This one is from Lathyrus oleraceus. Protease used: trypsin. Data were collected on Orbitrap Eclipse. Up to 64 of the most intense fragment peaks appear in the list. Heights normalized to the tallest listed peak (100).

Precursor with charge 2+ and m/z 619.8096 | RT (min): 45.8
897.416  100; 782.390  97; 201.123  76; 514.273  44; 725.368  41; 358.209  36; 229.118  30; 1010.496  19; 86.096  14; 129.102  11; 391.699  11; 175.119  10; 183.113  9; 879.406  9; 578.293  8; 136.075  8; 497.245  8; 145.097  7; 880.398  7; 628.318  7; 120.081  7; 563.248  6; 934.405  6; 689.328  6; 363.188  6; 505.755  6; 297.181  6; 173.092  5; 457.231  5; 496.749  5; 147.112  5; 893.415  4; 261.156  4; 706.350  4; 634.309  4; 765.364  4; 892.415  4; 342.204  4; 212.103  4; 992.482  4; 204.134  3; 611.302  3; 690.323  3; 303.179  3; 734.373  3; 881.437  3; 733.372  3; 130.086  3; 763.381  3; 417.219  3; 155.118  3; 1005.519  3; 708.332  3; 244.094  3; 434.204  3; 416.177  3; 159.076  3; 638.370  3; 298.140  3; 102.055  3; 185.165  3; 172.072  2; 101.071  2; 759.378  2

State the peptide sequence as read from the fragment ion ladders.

Precursor: m/z 619.8096; charge: 2+; neutral mass: 1237.605 Da.

y ions in order from the C-terminus, measured from water plus a proton (19.018):
y1 175.119: +156.101 = R
y2 303.179: +128.060 = Q
y3 417.219: +114.040 = N
y4 514.273: +97.054 = P
y5 628.318: +114.045 = N
y6 725.368: +97.050 = P
y7 782.390: +57.022 = G
y8 897.416: +115.026 = D
y9 1010.496: +113.080 = L/I
The last y ion falls 228.12 short of MH+, which corresponds to maybe D + L/I, or E + V; order not shown

b ladder (N-terminus first), start = proton (1.007):
b2 229.118: +228.111 = maybe D + L/I, or E + V, or M + P; order not shown
b3 342.204: +113.086 = L/I
b4 457.231: +115.027 = D
b6 611.302: +154.071 = maybe G + P; order not shown

Putting the steps together: [228.111]LDGPNPNQR. This is not a full sequence. Leu and Ile weigh the same, so both are written L.

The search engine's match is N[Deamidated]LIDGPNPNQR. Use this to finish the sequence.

- N[Deamidated]L: calculated 228.111, observed 228.111
Whole peptide: calculated 1237.605 Da, measured 1237.605.

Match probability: 98%
Explained peaks:
y8: 897.416
y7: 782.390
a2: 201.123
y4: 514.273
y6: 725.368
b2: 229.118
y9: 1010.496
imm L/I: 86.096
y7^2: 391.699
y1: 175.119
y8-H2O: 879.406
y4-NH3: 497.245
y8-NH3: 880.398
y5: 628.318
y6^2: 363.188
y9^2: 505.755
b4: 457.231
y9-H2O^2: 496.749
y7-NH3: 765.364
b3: 342.204
internal-PN: 212.103
y9-H2O: 992.482
b6: 611.302
y2: 303.179
y3: 417.219
imm Q: 101.071